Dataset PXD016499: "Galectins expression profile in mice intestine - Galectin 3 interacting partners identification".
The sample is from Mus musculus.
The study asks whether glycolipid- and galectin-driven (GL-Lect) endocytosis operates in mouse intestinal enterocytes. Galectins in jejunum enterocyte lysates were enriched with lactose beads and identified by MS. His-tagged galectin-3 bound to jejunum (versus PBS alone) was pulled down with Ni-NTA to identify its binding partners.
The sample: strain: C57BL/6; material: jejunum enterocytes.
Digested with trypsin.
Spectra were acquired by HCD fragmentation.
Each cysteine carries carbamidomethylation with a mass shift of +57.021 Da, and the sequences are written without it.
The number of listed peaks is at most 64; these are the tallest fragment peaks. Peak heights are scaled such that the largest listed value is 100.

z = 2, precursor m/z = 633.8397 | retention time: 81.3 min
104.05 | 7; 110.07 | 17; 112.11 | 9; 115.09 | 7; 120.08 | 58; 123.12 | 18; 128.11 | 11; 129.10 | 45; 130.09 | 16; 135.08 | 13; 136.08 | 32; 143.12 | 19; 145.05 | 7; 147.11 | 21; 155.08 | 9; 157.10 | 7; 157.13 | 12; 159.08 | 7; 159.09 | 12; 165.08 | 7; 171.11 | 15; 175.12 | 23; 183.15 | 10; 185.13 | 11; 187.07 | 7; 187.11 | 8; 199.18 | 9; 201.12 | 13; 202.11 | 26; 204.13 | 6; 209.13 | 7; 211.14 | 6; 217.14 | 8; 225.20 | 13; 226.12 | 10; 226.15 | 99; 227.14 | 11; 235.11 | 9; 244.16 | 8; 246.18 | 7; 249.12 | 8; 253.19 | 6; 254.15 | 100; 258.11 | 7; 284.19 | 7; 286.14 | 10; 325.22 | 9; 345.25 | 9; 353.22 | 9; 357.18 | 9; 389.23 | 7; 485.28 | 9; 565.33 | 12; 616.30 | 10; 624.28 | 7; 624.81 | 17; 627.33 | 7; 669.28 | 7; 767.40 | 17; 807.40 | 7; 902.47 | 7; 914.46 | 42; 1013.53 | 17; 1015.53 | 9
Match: (+26)-NLVFSDGYVVK
Confidence: probable
Error: -0.6 ppm | Bonds covered: 7 of 10 | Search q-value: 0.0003 | Species: Mus musculus | Measured neutral mass: 1265.665 Da | Residues whose order the peaks leave open: N1-L2, S5-D6, G7-Y8
Fragment ions:
147.11,y1
246.18,y2
345.25,y3
565.33,y5
767.40,y7
914.46,y8
1013.53,y9
254.15,b2
353.22,b3
129.10,y1-H2O
130.09,y1-NH3
226.15,a2
325.22,a3
235.11,internal-FS
120.08,immonium F
136.08,immonium Y